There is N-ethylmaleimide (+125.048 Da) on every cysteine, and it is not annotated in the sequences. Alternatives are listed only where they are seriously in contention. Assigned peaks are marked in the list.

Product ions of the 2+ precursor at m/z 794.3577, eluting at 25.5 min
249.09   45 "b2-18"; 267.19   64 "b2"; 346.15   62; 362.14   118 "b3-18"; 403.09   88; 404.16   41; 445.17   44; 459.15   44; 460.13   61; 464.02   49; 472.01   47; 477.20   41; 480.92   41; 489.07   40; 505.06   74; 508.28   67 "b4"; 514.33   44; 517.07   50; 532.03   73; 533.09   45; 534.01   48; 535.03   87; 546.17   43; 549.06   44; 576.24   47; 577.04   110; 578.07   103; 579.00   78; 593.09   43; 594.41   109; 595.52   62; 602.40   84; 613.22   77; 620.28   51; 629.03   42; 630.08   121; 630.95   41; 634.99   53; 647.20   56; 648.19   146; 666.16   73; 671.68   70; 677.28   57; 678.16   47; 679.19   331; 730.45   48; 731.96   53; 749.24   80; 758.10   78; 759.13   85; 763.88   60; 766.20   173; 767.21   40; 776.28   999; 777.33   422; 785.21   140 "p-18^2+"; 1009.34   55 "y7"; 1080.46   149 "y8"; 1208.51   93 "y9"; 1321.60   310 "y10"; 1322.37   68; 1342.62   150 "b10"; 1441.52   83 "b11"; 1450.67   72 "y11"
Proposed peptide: HELQANCYEEVK
Estimated confidence: 99%
Other candidates: none
Mods: only the fixed ones
Calculated mass: 1586.7035 Da
Precursor mass error: -1.7 ppm
Bond coverage: 7 of 11
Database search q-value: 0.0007
Source protein: Cofilin-1 (Cfl1, P18760)
Location: 133-144
Species: Mus musculus
Neutral mass: 1586.701 Da

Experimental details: The sample was digested using trypsin. How were the spectra acquired? On Orbitrap Fusion Lumos, using CID. Expect fragment mass errors of up to 0.5 m/z.